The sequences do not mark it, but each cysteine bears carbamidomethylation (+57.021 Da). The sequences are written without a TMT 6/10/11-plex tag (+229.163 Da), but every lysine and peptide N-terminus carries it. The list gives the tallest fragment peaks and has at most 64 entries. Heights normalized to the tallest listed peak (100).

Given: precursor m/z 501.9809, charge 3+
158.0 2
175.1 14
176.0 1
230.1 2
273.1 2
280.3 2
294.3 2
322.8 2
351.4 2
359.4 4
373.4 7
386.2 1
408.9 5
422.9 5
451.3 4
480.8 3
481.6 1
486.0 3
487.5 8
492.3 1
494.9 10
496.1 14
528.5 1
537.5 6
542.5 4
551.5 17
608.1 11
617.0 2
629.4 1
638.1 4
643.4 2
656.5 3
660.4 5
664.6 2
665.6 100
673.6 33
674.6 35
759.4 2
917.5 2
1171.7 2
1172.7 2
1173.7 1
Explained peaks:
| m/z | ion |
|---|---|
| 175.1 | y1 |
| 373.4 | b3++ |
| 422.9 | b4++ |
| 451.3 | b5++ |
| 486.0 | b6-H2O++ |
| 494.9 | b6++ |
| 496.1 | p-H2O+++ |
| 542.5 | b7-H2O++ |
| 551.5 | b7++ |
| 608.1 | b8++ |
| 643.4 | y6-NH3 |
| 656.5 | b9-H2O++ |
| 660.4 | y6 |
| 665.6 | b9++ |
| 759.4 | y7 |
| 917.5 | y9 |
Hits:
1. KGTVGSILDR	0.99
PTMs: only the fixed ones; Molecular formula: C60[13C]8H120N16[15N]2O19; Calculated mass: 1502.9186 Da; Error: +1.5 ppm; Matched intensity: 62%; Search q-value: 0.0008; Observed mass: 1502.921 Da; Peptide ends: one end was not made by the enzyme

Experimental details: The specimen is from Homo sapiens. Lysates reduced (TCEP), alkylated (iodoacetamide), SP3 on-bead Lys-C/trypsin digestion, TMT labelling, pooling, high-pH reversed-phase fractionation into 24 fractions; LC-MS/MS with FAIMS on Orbitrap Fusion. Experimental condition: material: cell line lysate. The enzyme used for digestion was trypsin. Acquisition details: instrument Orbitrap Fusion, fragmentation CID. MS2 resolution: low (0.5 m/z tolerance).